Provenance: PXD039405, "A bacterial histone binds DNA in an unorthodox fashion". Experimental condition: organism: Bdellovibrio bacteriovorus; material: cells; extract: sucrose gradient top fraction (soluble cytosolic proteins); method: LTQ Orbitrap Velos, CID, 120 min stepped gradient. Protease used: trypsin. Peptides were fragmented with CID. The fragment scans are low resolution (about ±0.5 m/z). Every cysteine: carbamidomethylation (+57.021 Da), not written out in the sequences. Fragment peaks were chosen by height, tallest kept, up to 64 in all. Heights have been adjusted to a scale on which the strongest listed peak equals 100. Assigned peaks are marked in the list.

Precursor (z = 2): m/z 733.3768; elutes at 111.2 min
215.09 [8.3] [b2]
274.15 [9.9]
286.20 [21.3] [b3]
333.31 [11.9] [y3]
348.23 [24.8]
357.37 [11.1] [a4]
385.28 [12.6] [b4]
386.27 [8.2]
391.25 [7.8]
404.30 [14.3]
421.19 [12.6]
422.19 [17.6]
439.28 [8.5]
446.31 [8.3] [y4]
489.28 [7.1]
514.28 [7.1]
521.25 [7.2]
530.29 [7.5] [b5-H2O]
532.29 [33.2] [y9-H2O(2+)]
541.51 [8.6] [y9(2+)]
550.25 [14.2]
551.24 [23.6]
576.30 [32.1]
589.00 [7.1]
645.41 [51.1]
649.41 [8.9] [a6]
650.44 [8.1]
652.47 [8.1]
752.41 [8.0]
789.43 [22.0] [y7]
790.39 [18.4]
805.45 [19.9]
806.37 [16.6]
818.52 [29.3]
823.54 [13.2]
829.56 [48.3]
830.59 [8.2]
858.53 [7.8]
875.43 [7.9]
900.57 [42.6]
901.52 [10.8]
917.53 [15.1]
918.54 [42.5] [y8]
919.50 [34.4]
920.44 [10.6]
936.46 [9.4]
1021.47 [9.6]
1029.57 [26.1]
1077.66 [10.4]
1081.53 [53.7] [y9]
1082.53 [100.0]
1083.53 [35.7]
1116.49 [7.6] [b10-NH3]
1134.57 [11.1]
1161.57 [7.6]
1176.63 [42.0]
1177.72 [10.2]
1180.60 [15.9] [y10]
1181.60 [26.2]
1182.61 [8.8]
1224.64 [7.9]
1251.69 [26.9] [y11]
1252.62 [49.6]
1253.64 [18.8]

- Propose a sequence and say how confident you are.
  TLAVYEDEVLDAK
P(correct): 99%

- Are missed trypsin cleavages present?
  Zero.

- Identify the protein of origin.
  (DCTP deaminase), deoxycytidine triphosphate deaminase (dcd, Q6MKH9, Bdellovibrio bacteriovorus), residues 39 to 51.

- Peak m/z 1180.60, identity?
  Assignment for m/z 1180.60: y10, i.e. the last 10 residues (VYEDEVLDAK), charge 1+.